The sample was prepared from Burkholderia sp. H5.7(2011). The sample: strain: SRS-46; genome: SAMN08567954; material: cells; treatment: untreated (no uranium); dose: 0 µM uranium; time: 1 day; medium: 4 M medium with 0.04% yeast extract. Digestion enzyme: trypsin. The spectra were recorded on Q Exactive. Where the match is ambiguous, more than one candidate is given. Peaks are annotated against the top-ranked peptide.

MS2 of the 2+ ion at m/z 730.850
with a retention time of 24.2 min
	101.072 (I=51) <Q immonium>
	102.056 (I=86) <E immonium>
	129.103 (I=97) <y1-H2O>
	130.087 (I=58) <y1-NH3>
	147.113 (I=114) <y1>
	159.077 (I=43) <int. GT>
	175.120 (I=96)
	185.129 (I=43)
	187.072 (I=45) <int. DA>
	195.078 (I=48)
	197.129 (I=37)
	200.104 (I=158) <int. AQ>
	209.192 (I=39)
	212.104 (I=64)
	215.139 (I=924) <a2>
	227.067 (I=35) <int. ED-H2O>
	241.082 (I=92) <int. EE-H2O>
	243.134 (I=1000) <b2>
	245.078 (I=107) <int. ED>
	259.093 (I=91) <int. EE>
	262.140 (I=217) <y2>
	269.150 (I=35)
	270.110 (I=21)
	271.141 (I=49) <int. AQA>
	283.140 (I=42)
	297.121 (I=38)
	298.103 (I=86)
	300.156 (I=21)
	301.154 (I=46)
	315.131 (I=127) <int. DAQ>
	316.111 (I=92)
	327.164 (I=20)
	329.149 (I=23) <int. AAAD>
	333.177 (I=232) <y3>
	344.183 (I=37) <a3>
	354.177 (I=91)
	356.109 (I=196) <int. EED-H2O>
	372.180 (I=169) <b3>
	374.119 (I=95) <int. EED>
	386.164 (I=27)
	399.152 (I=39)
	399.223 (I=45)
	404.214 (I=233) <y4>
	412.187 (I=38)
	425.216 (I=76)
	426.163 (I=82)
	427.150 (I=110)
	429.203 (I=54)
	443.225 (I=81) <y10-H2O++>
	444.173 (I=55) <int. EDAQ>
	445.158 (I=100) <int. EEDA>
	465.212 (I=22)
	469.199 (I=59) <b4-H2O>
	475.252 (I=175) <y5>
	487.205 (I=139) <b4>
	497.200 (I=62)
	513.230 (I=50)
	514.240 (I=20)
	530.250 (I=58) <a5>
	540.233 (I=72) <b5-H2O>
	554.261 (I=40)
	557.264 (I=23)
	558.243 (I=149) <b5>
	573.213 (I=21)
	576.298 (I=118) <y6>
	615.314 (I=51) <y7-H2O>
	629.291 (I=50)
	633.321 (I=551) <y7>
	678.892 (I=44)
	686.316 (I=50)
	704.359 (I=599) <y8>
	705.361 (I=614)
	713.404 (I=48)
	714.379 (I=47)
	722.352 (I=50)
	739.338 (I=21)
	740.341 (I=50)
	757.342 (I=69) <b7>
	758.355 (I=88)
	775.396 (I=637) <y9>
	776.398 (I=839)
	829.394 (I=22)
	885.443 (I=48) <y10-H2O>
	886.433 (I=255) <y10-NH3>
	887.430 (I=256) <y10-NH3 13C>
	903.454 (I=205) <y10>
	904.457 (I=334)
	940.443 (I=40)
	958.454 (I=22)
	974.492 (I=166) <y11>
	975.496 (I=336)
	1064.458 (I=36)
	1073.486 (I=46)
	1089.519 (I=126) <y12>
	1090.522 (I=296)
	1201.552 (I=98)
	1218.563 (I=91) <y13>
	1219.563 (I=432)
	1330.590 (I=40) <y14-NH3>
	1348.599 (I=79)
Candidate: LEEDAQAAGTAAADK
Reliability: 99%
Formula: C59H97N17O26 | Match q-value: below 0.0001 | Protein match: Polyribonucleotide nucleotidyltransferase (pnp, A0A103Z2Z1) | Residues: 283-297 | Neutral mass: 1459.685 Da | Stretches of unproven order: L1-E2